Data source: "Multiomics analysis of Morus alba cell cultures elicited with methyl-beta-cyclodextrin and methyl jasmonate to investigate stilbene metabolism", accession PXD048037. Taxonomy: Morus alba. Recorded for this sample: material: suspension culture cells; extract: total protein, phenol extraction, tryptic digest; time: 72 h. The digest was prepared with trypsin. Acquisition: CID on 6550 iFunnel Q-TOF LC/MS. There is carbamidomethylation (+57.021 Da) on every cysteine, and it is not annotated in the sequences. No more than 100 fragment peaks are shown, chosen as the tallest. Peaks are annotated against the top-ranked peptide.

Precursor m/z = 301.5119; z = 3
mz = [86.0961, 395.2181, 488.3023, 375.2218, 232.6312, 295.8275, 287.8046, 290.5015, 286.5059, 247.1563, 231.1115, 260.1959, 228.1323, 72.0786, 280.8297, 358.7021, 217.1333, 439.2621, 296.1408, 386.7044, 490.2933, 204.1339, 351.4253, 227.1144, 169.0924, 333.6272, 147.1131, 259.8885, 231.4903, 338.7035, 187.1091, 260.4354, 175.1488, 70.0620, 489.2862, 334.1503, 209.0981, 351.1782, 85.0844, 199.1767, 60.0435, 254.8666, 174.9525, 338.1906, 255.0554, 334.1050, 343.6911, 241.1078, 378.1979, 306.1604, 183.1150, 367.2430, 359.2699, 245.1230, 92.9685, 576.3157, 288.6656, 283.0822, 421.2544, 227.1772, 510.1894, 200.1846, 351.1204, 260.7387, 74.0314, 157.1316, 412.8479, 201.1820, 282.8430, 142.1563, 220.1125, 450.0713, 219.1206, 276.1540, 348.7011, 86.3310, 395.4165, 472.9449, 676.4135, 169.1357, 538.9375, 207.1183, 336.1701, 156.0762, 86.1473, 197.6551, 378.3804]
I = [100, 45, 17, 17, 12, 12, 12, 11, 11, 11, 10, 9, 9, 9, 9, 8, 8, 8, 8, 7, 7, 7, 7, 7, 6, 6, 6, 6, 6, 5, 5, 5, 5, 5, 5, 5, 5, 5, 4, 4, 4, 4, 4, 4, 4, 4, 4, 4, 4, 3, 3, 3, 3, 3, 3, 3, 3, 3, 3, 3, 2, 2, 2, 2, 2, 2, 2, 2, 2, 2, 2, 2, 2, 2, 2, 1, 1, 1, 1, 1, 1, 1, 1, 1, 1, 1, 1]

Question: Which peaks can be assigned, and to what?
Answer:
mz,ion
156.08,y1 +H
227.11,y2 +A
439.26,y4 +LV
576.32,y5 +H
288.67,y5++
395.22,y7++ +NV
228.13,b2 +IN
232.63,b4++ +VH
676.41,b6 +LV
338.70,b6++
421.25,y4-H2O
386.70,y7-NH3++
72.08,V immonium
86.10,L/I immonium

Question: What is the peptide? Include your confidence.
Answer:
#1 INVHLVAH: probable

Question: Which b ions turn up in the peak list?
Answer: b2, b4 and b6.

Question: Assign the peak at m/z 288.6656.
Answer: m/z 288.6656 is due to y5++, that is, the last 5 residues (HLVAH), charge 2+.